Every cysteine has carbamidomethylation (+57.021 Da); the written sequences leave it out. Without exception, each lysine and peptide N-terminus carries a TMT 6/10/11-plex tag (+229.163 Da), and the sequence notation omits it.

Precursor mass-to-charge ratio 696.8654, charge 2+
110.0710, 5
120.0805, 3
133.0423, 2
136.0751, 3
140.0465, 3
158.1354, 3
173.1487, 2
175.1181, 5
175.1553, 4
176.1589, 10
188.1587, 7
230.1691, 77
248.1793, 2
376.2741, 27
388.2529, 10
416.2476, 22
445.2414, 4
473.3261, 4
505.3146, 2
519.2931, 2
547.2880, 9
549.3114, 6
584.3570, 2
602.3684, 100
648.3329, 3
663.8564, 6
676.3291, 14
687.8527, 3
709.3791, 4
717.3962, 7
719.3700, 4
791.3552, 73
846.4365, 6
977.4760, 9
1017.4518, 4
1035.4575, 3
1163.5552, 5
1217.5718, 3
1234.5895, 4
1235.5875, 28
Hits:
* WMEDPEK, almost certain
Explained intensity: 76%
Bond coverage: 6 of 6
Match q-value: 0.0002
Protein's organism: Nematostella vectensis
Neutral mass: 1391.716 Da
Residues whose order the peaks leave open: none
Annotation:
intact tag 230.1691
y1 376.2741
a1 388.2529
b1 416.2476
y2 505.3146
a2 519.2931
b2 547.2880
y3-H2O 584.3570
y3 602.3684
a3 648.3329
b3 676.3291
precursor-H2O 2+ 687.8527
y4 717.3962
b4 791.3552
y5 846.4365
y6 977.4760
b6 1017.4518

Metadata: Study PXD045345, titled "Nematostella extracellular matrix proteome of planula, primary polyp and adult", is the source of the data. This one is from Nematostella vectensis. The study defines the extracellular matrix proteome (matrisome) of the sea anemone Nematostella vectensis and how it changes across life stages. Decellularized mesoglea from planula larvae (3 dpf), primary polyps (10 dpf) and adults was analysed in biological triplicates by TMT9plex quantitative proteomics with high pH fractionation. The sample: material: decellularized mesoglea (extracellular matrix). The digesting enzyme was trypsin. Acquired on Q Exactive.